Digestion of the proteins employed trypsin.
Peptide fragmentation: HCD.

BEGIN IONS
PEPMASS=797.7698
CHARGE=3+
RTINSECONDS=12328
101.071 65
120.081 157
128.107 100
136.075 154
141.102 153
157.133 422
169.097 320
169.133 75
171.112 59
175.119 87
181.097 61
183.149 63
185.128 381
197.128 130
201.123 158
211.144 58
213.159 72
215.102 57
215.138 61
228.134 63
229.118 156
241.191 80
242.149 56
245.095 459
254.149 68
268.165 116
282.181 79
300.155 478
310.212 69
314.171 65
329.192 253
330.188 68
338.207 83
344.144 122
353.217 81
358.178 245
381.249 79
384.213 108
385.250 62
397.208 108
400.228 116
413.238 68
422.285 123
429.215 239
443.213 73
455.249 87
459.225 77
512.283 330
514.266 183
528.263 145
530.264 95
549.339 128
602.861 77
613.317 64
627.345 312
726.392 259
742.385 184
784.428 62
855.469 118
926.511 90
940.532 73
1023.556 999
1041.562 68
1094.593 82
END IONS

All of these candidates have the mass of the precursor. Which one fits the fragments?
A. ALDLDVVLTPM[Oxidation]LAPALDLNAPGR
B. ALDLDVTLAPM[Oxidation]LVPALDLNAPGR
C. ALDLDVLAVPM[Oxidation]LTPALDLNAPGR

Answer: A
The b and y ions that match come to 16 for A, 14 for B and 14 for C.

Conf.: 99%
Annotation: 175.119 is y1, 329.192 is y3, 400.228 is y4, 514.266 is y5, 742.385 is y7, 855.469 is y8, 926.511 is y9, 1023.556 is y10, 512.283 is y10(2+), 1094.593 is y11, 185.128 is b2, 300.155 is b3, 413.238 is b4, 528.263 is b5, 726.392 is b7, 940.532 is b9, 455.249 is y9-NH3(2+), 157.133 is a2, 141.102 is int. AP-CO, 169.097 is int. AP, 197.128 is int. LT-H2O, 201.123 is int. LD-CO, 213.159 is int. VL, 215.102 is int. DV, 215.138 is int. LT, 228.134 is int. LN, 229.118 is int. LD, 245.095 is int. PM[Oxidation], 282.181 is int. LAP, 314.171 is int. DVV, 344.144 is int. DLD, 353.217 is int. LAPA, 358.178 is int. PM[Oxidation]L, 397.208 is int. PALD, 429.215 is int. PM[Oxidation]LA, 443.213 is int. DLDV, 459.225 is int. LTPM[Oxidation]